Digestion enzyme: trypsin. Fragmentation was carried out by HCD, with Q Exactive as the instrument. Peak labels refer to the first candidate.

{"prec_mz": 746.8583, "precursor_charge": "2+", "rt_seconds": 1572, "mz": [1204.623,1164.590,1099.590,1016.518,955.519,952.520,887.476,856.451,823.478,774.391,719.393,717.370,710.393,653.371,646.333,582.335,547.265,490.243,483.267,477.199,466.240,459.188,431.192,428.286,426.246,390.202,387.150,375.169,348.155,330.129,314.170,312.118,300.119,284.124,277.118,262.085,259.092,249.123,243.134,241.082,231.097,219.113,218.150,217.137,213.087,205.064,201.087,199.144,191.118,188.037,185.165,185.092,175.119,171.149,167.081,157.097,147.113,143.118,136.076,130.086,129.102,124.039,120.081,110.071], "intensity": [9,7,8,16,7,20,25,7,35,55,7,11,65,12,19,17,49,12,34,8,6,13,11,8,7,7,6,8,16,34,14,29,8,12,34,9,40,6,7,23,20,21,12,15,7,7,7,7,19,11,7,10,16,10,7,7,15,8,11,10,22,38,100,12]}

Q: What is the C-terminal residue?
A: Arginine, symbol R.

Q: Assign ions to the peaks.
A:
175.119	y1
490.243	y4
547.265	y5
646.333	y6
717.370	y7
774.391	y8
887.476	y9
1016.518	y10
259.092	b2
330.129	b3
477.199	b4
426.246	y4-CH4SO
483.267	y5-CH4SO
582.335	y6-CH4SO
653.371	y7-CH4SO
710.393	y8-CH4SO
823.478	y9-CH4SO
952.520	y10-CH4SO
1099.590	y11-CH4SO
241.082	b2-H2O
312.118	b3-H2O
459.188	b4-H2O
231.097	a2
129.102	internal VG-CO
157.097	internal VG
191.118	internal AF-CO
201.087	internal EA
219.113	internal AF
243.134	internal EL
249.123	internal FE-CO
277.118	internal FE
348.155	internal EAF
390.202	internal FEL
120.081	imm F

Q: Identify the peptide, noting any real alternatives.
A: EEAFELGAVGPM[+15.9949]AR
Chance of being right: 0.99
Alternatives: none

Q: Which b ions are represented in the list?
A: b2, b3 and b4.